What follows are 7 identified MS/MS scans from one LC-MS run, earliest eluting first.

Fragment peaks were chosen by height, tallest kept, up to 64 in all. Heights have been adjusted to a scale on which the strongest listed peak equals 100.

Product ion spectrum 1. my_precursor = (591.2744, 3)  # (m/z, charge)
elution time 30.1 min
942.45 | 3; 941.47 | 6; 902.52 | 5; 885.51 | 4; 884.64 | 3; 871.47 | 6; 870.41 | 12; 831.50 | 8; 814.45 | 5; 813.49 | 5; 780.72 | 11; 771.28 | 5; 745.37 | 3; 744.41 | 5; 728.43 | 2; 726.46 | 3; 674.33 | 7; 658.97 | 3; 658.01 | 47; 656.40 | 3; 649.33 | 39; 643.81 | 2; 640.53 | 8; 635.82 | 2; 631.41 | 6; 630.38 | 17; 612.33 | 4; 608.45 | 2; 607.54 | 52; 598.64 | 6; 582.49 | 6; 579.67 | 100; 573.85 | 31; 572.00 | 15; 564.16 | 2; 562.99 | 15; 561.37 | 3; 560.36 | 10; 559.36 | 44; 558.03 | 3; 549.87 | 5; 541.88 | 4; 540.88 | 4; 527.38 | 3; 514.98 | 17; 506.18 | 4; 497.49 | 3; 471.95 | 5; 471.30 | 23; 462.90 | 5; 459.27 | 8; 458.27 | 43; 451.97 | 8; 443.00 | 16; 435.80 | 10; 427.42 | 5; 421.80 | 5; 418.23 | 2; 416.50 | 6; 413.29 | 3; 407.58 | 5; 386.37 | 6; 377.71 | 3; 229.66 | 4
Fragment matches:
b8++ 435.80
y9-H2O++ 443.00
y9++ 451.97
y4 458.27
y4 13C 459.27
b9++ 471.30
b10++ 514.98
y11++ 549.87
y5 559.36
y5 13C 560.36
b11-H2O++ 562.99
b11++ 572.00
y12++ or b12++ 607.54
y6-H2O 612.33
y6 630.38
y6 13C 631.41
b13++ 658.01
b6 674.33
y7-H2O 726.46
y7 744.41
y7 13C 745.37
b7 771.28
y8-H2O 813.49
y8 831.50
b8 870.41
b8 13C 871.47
y9 902.52
b9 941.47
b9 13C 942.45
Call: GHSYNDPVASNATPEGR - confident

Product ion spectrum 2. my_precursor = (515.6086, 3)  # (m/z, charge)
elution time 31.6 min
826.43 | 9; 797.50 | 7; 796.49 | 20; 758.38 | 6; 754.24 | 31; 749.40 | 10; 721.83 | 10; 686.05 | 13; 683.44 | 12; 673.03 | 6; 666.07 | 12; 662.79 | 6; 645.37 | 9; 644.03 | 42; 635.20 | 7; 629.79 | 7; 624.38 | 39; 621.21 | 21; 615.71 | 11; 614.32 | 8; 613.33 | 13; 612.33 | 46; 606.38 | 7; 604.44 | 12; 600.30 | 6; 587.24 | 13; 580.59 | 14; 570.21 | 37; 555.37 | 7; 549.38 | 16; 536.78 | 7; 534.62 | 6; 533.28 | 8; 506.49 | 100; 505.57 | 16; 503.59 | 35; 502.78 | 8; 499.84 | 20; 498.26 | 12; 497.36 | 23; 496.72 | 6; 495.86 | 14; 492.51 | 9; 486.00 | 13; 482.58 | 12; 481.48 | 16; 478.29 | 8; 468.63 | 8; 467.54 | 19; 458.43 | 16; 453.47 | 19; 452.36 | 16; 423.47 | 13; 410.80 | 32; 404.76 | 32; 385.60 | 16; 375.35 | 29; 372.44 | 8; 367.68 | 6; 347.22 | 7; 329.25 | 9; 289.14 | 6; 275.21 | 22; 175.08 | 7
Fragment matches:
y1 175.08
y7++ 375.35
b8-H2O++ 458.43
b8++ 467.54
y9++ or b9++ 495.86
y6 612.33
y6 13C 613.33
b12++ 621.21
y12++ 645.37
b6 683.44
b13++ 686.05
y7 749.40
b7 796.49
b7 13C 797.50
Call: VRVEAQIHGGGHER - confident

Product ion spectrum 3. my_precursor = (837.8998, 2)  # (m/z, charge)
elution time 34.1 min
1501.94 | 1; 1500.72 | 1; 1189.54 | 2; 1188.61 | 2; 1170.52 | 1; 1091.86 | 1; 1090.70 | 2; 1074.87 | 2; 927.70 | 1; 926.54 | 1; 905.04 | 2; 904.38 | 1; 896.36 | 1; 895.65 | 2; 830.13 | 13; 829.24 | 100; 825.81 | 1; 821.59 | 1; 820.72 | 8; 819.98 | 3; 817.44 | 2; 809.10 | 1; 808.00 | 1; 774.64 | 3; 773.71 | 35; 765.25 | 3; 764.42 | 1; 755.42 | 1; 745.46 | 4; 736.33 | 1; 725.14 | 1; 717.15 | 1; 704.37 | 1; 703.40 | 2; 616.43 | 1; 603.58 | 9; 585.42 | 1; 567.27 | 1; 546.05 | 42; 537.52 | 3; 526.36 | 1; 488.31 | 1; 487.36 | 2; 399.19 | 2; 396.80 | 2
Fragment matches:
y4 487.36
y9++ 546.05
y10++ 603.58
y14++ 773.71
precursor-H2O++ 829.24
y9 1090.70
y9 13C 1091.86
Call: EGPGEDFGNREQIAR - fairly confident

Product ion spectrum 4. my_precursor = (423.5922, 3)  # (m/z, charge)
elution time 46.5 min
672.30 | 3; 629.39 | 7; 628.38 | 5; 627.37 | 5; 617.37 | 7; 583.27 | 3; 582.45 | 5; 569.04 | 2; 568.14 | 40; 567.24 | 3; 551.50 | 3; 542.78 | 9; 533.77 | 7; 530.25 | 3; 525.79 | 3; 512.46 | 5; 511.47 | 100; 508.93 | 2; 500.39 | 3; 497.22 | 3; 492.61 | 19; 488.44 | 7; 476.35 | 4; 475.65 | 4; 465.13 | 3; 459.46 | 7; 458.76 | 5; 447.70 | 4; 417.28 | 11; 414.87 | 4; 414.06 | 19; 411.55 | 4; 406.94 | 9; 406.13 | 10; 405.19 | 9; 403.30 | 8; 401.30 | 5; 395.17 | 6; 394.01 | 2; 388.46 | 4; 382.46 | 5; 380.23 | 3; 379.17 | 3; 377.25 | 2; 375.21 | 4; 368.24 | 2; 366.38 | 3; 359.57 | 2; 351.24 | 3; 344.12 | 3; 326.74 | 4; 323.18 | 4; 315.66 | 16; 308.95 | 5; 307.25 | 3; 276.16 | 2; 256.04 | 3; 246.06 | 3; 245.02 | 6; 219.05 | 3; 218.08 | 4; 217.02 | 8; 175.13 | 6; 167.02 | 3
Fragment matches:
y3 375.21
y9++ 542.78
b5 551.50
y5 617.37
Call: ALRPLTELVEK - confident

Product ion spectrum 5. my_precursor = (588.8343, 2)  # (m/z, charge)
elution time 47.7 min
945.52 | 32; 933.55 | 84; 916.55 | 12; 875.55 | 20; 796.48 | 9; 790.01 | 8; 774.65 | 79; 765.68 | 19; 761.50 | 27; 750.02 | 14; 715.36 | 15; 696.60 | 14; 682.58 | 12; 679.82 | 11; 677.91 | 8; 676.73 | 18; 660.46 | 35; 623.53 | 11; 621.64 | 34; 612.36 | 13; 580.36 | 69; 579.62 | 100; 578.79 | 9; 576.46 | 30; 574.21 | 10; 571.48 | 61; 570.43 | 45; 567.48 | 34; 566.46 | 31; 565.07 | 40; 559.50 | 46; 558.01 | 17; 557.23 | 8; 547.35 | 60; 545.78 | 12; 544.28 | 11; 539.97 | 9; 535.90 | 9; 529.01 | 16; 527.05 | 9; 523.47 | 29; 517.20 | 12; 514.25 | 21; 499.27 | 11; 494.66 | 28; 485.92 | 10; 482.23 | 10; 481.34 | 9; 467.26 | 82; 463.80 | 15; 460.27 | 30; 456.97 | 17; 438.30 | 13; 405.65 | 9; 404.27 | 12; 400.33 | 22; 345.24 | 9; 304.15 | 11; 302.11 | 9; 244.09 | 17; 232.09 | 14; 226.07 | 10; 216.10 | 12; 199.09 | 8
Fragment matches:
y2 244.09
b3 302.11
y3 400.33
y7++ 438.30
b8++ 467.26
b5-H2O 499.27
b5 517.20
y9++ 523.47
y4 547.35
precursor-H2O++ 579.62
b6-H2O 612.36
y5 660.46
y6 761.50
y7 875.55
b8-NH3 916.55
b8 933.55
Call: MGLNTLFRPK - confident

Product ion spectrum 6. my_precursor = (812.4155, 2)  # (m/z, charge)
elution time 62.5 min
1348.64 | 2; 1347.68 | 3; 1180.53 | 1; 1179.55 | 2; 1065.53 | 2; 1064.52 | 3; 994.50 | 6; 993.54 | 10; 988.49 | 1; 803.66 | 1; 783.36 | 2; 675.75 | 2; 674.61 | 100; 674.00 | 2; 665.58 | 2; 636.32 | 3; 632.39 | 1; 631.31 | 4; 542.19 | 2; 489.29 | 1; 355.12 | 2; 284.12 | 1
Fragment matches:
y4 489.29
b6 631.31
b6 13C 632.39
y5 636.32
y12-H2O++ 665.58
y12++ 674.61
y6 783.36
b9 988.49
y8 993.54
y8 13C 994.50
y9 1064.52
y9 13C 1065.53
y12 1347.68
y12 13C 1348.64
Call: YLPADAPLFFQEGR - confident

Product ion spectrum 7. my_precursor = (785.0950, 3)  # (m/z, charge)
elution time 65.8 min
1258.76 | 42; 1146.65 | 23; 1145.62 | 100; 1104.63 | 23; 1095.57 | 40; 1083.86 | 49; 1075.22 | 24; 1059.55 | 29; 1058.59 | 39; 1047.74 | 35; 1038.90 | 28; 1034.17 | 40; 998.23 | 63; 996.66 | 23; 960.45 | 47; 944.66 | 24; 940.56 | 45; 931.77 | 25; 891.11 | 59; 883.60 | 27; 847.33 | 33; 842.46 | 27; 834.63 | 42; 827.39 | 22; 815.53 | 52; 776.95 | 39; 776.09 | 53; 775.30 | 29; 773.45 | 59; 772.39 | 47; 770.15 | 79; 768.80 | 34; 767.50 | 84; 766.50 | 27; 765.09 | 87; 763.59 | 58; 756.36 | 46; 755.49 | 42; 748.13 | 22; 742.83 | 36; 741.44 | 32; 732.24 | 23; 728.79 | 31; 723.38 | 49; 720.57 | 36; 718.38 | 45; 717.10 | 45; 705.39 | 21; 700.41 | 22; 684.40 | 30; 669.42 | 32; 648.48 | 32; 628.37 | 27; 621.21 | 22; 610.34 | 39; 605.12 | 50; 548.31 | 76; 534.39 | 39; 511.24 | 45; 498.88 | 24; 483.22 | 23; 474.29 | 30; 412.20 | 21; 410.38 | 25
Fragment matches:
y4 474.29
b10++ 498.88
b11++ 548.31
b12++ 605.12
b13++ 648.48
b6 684.40
y6 700.41
b14++ 705.39
y14++ 756.36
b15++ 770.15
y7 815.53
b16++ 827.39
b8 842.46
b18-H2O++ 931.77
b18++ 940.56
y8 944.66
b10 996.66
b19++ 998.23
b20++ 1047.74
y9 1058.59
y9 13C 1059.55
b11 1095.57
y10 1145.62
y10 13C 1146.65
y11 1258.76
Call: VGREEITGPGVLSNEDIIDVLK - confident

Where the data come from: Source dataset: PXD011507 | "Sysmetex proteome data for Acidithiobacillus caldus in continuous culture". Taxon: Acidithiobacillus caldus. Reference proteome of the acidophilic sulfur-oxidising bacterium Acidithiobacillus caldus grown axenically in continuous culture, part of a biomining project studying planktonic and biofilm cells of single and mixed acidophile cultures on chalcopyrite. Sample conditions: strain: DSM 8584; genome: GCF_000175575.2; setting: axenic continuous culture, 38 °C; medium: Mackintosh basal salt medium with 5 mM potassium tetrathionate, pH 2.0. Digestion protease: trypsin. Peptides were fragmented with CID and the spectra were recorded on LTQ Orbitrap Elite. Expect fragment mass errors of up to 0.5 m/z.